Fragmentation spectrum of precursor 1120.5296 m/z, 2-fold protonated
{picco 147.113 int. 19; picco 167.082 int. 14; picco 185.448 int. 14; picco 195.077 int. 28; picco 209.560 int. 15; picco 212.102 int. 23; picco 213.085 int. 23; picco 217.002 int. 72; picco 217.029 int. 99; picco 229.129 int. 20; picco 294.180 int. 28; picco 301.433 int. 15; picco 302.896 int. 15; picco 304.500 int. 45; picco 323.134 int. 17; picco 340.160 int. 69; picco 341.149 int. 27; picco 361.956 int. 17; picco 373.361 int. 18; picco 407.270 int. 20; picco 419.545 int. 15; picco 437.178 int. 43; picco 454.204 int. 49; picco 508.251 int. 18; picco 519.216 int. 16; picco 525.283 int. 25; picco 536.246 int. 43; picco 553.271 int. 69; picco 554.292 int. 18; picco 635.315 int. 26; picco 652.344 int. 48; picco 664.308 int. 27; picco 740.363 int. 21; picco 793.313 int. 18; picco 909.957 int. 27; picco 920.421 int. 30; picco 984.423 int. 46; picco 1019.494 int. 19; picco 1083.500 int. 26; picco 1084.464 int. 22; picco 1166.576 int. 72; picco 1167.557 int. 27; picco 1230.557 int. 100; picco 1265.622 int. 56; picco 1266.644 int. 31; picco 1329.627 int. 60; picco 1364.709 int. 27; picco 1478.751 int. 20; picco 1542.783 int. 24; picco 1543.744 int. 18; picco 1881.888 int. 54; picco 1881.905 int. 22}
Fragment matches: y1 +K 147.113 | y2 +F 294.180 | y3 +I 407.270 | y4 +M[Oxidation] 554.292 | y6 +GE 740.363 | y8 +DE 984.423 | y9 +V 1083.500 | y10 +F 1230.557 | y11 +V 1329.627 | y17 1881.905 | y9-64 1019.494 | y10-64 1166.576 | y12-64 1364.709 | y13-64 1478.751 | b2-18 213.085 | b3-18 341.149 | int PGG 212.102 | int QPGG 340.160 | int PGGQN 454.204 | int PGGQNV 553.271
Top candidate: ETQPGGQNVVFVDEGEM[Oxidation]IFK 99%
Elemental formula: C98H150N24O34S
Calculated monoisotopic mass: 2239.0467 Da
Precursor error: -0.9 ppm
Cleavages seen: 10 of 19
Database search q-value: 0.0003
From protein: Synaptotagmin-like protein 4 (SYTL4, Q96C24)
Species: Homo sapiens
Precursor neutral mass: 2239.045 Da
Order not fixed by the main ion series: E1-Q3, P4-V9, D13-E14, G15-E16

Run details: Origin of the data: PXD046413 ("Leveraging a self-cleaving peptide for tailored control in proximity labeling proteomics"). The material is from Homo sapiens. The peptides result from digestion with trypsin. Instrument used: Q Exactive HF. Processing: isotope clusters collapsed and converted to charge 1; other peaks left as measured.